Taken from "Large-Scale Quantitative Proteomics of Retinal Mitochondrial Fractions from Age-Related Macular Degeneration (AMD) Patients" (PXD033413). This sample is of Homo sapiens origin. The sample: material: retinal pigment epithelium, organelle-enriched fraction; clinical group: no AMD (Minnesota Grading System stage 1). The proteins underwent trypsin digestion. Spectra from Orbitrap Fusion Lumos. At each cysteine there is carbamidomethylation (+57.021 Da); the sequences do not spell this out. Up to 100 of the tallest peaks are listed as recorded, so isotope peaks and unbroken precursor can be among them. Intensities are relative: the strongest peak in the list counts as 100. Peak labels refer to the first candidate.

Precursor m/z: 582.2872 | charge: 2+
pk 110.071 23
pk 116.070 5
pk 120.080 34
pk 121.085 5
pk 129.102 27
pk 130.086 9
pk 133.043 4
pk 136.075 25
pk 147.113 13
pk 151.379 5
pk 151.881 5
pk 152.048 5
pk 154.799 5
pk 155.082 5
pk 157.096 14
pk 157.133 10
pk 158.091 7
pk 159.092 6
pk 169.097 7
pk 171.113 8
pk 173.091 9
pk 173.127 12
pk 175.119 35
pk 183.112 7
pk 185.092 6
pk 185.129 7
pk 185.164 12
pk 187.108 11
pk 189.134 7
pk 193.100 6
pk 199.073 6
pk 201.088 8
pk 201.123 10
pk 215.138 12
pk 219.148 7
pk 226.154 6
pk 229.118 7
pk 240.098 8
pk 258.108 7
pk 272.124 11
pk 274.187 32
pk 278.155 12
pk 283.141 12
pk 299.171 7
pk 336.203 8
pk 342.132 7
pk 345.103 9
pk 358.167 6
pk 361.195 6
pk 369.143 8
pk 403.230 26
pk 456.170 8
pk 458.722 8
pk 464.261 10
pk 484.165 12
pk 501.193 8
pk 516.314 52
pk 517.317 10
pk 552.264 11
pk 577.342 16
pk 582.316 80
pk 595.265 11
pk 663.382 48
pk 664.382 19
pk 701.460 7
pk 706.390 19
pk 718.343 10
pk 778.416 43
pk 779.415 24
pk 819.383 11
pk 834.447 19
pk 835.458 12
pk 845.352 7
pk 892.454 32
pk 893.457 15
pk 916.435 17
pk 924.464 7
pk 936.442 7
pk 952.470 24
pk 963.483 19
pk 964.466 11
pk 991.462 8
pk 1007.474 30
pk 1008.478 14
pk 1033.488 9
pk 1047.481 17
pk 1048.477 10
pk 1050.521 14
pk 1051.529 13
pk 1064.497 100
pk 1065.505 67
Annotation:
175.119 → y1
274.187 → y2
403.230 → y3
516.314 → y4
663.382 → y5
778.416 → y6
892.454 → y7
1007.474 → y8
1064.497 → y9
157.096 → b2
272.124 → b3
501.193 → b5
158.091 → y1-NH3
1047.481 → y9-NH3
369.143 → b4-NH3
484.165 → b5-NH3
129.102 → a2
201.123 → int(EV-CO)
229.118 → int(EV)
345.103 → int(DND)
120.080 → Imm-F
121.085 → Imm-F 13C
517.317 → y4 13C
664.382 → y5 13C
779.415 → y6 13C
893.457 → y7 13C
1008.478 → y8 13C
1048.477 → y9-NH3 13C
1065.505 → y9 13C
Best match: VGDNDFLEVR (prob. 0.99)
Modified residues: none
Elemental formula: C50H78N14O18
Calculated mass: 1162.5619 Da
Backbone bonds with an ion: 9 of 9
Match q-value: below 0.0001
From protein: GTP-binding protein 1 (GTPBP1, O00178)
Residues: 153-162
Protein's organism: Homo sapiens
Measured neutral mass: 1162.560 Da
Residues whose order the peaks leave open: none